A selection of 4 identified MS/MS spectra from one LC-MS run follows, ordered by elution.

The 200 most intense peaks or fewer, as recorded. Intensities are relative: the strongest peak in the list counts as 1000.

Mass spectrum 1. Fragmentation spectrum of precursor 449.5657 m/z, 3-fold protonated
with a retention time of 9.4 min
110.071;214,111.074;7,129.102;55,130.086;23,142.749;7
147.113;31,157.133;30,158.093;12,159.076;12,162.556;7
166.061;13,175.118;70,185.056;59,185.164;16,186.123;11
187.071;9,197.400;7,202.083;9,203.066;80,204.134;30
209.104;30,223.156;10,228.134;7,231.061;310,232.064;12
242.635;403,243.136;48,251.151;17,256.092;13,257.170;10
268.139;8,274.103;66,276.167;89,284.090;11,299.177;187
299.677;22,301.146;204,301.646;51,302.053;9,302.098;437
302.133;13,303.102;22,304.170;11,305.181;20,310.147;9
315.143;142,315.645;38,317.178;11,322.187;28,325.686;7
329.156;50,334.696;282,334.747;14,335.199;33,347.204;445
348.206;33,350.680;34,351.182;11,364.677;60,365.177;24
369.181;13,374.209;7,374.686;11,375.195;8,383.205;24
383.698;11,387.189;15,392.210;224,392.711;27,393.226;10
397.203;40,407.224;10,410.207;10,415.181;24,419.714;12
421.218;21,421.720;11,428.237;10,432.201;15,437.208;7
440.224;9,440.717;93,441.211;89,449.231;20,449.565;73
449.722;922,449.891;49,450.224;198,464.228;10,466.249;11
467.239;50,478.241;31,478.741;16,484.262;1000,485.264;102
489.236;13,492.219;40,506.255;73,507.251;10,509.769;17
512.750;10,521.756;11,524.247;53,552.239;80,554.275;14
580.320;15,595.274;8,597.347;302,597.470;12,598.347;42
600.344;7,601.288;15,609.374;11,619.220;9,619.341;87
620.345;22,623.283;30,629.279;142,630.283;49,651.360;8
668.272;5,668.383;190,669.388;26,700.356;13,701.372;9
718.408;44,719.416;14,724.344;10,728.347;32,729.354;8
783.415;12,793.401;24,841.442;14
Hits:
  GRDYHVINSTGK [0.99]
Matched peaks:
mz,ion
110.071,imm. H
111.074,imm. H iso1
129.102,y1-H2O
130.086,y1-NH3
147.113,y1
186.123,y2-H2O
204.134,y2
305.181,y3
315.143,b5(2+)
315.645,b5(2+) iso1
329.156,b3
364.677,b6(2+)
365.177,b6(2+) iso1
392.210,y4
421.218,b7(2+)
421.720,b7(2+) iso1
428.237,y8(2+)
449.565,p(3+)
464.228,a4
478.241,b8(2+)
478.741,b8(2+) iso1
492.219,b4
506.255,y5
509.769,y9(2+)
512.750,b9-H2O(2+)
521.756,b9(2+)
619.341,y6
620.345,y6 iso1
629.279,b5
630.283,b5 iso1
700.356,a6
718.408,y7
719.416,y7 iso1
728.347,b6
729.354,b6 iso1

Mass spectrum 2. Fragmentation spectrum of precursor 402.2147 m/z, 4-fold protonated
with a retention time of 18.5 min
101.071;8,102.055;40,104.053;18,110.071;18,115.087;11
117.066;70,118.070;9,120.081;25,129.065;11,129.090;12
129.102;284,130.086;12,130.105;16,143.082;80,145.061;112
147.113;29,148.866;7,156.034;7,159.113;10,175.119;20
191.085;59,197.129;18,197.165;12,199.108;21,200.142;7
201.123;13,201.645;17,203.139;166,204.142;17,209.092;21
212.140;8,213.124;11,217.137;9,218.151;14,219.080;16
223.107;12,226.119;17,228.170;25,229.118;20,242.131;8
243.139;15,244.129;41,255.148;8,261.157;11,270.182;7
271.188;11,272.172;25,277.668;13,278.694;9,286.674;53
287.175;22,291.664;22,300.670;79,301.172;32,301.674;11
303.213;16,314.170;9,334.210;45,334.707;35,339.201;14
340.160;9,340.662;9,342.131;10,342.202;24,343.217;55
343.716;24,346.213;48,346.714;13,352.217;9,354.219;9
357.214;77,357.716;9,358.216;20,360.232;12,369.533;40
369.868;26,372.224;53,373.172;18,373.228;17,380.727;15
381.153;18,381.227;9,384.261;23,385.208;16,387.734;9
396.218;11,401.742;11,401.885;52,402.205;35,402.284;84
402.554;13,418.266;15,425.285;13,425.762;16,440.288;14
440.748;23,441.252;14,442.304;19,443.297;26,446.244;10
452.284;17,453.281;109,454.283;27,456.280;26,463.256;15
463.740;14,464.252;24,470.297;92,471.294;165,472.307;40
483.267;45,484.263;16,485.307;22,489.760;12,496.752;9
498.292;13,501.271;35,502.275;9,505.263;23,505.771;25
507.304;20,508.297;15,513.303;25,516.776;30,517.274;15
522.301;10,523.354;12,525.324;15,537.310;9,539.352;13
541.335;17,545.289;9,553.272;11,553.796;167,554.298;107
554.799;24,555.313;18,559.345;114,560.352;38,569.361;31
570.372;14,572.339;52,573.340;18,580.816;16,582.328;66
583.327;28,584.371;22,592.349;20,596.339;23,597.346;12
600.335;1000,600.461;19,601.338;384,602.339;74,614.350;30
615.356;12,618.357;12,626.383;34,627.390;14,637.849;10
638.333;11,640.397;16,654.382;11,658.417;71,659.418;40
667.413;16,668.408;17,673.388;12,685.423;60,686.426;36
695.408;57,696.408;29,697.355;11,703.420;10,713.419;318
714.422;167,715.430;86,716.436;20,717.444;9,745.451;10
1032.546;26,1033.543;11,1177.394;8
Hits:
  SMLNKPEDVKSMVK [0.90]
Matched peaks:
mz,ion
102.055,imm. E
104.053,imm. M
129.102,y1-H2O
130.086,y1-NH3
130.105,y1-H2O iso1
147.113,y1
191.085,a2
219.080,b2
228.170,y2-H2O
346.213,y6(2+)
346.714,y6(2+) iso1
446.244,y4-H2O
463.256,y12(3+)
464.252,y4
516.776,y9(2+)
517.274,y9(2+) iso1
580.816,y10(2+)
592.349,y5
637.849,y11(2+)
1032.546,y9
1033.543,y9 iso1
Apparently also in the isolation window: SGVKVELA, charge 2, m/z 401.74; its peaks: b2 145.061, y2 203.139, b3 244.129, b4 372.224, b5 471.294, y5 559.345, b6 600.335, y6 658.417, b7 713.419

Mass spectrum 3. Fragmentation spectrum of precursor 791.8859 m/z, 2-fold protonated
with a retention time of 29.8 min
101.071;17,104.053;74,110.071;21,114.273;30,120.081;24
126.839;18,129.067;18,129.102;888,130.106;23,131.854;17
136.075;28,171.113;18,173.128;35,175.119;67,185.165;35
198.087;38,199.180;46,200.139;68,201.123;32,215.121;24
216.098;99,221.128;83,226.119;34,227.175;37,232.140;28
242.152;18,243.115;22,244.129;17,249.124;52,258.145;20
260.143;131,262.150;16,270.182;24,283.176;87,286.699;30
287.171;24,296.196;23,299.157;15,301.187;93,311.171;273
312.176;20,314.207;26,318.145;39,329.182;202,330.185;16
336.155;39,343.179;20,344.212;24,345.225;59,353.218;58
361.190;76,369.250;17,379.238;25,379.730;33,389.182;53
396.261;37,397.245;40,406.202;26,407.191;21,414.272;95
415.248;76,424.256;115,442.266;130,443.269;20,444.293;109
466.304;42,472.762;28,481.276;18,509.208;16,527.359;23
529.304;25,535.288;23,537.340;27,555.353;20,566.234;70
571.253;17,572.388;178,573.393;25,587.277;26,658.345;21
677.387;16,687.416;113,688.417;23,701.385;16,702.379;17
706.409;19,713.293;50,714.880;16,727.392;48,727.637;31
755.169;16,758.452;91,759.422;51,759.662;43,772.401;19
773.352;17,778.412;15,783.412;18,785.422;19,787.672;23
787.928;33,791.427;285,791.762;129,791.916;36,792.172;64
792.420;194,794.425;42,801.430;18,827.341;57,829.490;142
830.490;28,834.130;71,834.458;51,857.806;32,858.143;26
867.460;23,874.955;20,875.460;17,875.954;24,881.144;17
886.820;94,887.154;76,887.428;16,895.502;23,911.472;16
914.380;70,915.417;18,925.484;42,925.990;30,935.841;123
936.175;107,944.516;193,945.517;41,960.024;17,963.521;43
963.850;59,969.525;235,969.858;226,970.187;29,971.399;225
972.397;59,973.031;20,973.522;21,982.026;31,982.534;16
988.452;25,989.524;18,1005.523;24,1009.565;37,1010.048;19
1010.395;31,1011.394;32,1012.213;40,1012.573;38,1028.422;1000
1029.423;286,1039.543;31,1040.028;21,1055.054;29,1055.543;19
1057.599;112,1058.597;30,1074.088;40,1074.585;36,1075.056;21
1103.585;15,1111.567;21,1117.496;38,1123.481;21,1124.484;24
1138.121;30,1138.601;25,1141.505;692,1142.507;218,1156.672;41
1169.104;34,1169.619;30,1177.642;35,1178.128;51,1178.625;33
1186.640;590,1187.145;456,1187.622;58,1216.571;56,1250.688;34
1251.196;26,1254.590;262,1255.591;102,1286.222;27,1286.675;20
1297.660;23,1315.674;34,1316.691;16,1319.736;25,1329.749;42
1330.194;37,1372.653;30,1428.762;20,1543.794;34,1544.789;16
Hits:
  GASIILGGSNFGCGSSR [0.99]
Matched peaks:
mz,ion
101.071,a2
120.081,imm. F
129.067,b2
175.119,y1
198.087,b3-H2O
216.098,b3
262.150,y2
296.196,internal SII-H2O
301.187,a4
311.171,b4-H2O
312.176,b4-H2O iso1
314.207,internal SII
329.182,b4
330.185,b4 iso1
389.182,y4-NH3
406.202,y4
414.272,a5
424.256,b5-H2O
442.266,b5
443.269,b5 iso1
509.208,y5
537.340,b6-H2O
555.353,b6
566.234,y6
571.253,y12(2+)
827.341,y8
914.380,y9
971.399,y10
972.397,y10 iso1
1011.394,y11-NH3
1028.422,y11
1029.423,y11 iso1
1124.484,y12-NH3
1141.505,y12
1142.507,y12 iso1
1216.571,b14-H2O
1254.590,y13
1255.591,y13 iso1

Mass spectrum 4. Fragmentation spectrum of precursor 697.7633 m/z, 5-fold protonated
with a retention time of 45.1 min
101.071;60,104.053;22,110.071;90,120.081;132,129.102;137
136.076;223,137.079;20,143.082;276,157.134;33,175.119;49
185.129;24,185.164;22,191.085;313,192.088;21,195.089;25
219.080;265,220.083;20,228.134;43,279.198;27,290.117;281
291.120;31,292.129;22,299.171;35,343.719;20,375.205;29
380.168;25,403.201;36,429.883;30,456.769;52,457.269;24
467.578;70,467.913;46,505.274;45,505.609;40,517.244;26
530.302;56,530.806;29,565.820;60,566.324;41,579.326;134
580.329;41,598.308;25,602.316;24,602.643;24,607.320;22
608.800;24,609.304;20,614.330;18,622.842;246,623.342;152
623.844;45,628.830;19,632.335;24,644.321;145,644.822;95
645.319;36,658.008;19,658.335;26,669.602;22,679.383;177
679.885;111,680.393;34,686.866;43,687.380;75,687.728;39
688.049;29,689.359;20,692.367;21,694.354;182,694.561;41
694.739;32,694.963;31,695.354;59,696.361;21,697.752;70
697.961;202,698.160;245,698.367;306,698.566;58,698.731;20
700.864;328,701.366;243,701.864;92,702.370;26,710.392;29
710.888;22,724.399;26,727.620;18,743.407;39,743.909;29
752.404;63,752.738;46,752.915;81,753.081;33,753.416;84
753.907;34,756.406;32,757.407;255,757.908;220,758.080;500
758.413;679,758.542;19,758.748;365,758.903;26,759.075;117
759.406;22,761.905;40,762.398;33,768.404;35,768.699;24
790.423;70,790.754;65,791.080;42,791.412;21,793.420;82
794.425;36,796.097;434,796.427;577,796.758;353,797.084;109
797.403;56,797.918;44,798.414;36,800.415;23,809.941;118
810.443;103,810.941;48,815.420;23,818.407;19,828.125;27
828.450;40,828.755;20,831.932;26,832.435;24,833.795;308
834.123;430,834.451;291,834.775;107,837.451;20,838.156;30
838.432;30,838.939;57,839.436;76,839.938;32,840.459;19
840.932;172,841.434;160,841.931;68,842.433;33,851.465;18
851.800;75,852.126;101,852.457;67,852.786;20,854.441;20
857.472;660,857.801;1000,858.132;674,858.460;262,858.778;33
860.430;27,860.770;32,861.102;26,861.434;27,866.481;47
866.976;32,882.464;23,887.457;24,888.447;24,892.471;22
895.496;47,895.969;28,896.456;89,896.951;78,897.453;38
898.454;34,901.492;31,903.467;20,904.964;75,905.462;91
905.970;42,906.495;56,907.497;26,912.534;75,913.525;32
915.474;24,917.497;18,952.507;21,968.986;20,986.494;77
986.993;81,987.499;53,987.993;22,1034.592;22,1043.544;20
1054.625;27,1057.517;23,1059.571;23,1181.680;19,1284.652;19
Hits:
  HGANPHFLRDAALLYQSACHTFKLVDGAYIR [0.99]
Matched peaks:
mz,ion
101.071,imm. Q
110.071,imm. H
120.081,imm. F
136.076,imm. Y
137.079,imm. Y iso1
175.119,y1
195.089,b2
292.129,internal GAY
380.168,b4
429.883,b12(3+)
467.578,b13(3+)
467.913,b13(3+) iso1
505.274,b14(3+)
505.609,b14(3+) iso1
579.326,y5
580.329,y5 iso1
602.316,b16(3+)
608.800,b11(2+)
609.304,b11(2+) iso1
644.321,b12(2+)
644.822,b12(2+) iso1
645.319,b12(2+) iso2
694.354,y6
700.864,b13(2+)
701.366,b13(2+) iso1
701.864,b13(2+) iso2
702.370,b13(2+) iso3
710.392,y12(2+)
710.888,y12(2+) iso1
757.407,b14(2+)
757.908,b14(2+) iso1
793.420,y7
794.425,y7 iso1
831.932,y15-H2O(2+)
832.435,y15-H2O(2+) iso1
838.939,b15(2+)
839.436,b15(2+) iso1
839.938,b15(2+) iso2
840.932,y15(2+)
841.434,y15(2+) iso1
841.931,y15(2+) iso2
842.433,y15(2+) iso3
860.430,b23(3+)
860.770,b23(3+) iso1
861.102,b23(3+) iso2
861.434,b23(3+) iso3
896.456,y16-NH3(2+)
896.951,y16-NH3(2+) iso1
897.453,y16-NH3(2+) iso2
904.964,y16(2+)
905.462,y16(2+) iso1
905.970,y16(2+) iso2
986.494,y17(2+)
986.993,y17(2+) iso1
987.499,y17(2+) iso2
987.993,y17(2+) iso3
1034.592,y9
1181.680,y10
Apparently also in the isolation window: SMALNPDRATLNFLNAFPEEIRLR, charge 4, m/z 697.87; its peaks: b2 219.080, b3 290.117, b4 403.201, b5 517.244, y7 912.534, b10 1057.517

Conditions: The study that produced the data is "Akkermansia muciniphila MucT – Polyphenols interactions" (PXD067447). Species of origin: Akkermansia muciniphila ATCC BAA-835. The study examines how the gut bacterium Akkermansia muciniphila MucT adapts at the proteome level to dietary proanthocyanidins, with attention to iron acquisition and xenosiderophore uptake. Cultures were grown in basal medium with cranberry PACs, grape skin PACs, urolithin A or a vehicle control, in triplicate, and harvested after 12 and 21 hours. Sample details: strain: MucT (ATCC BAA-835); material: cells; medium: basal medium; treatment: vehicle control; time: 21 h. The digest was prepared with trypsin. Mass spectrometer Orbitrap Exploris 480, fragmentation HCD.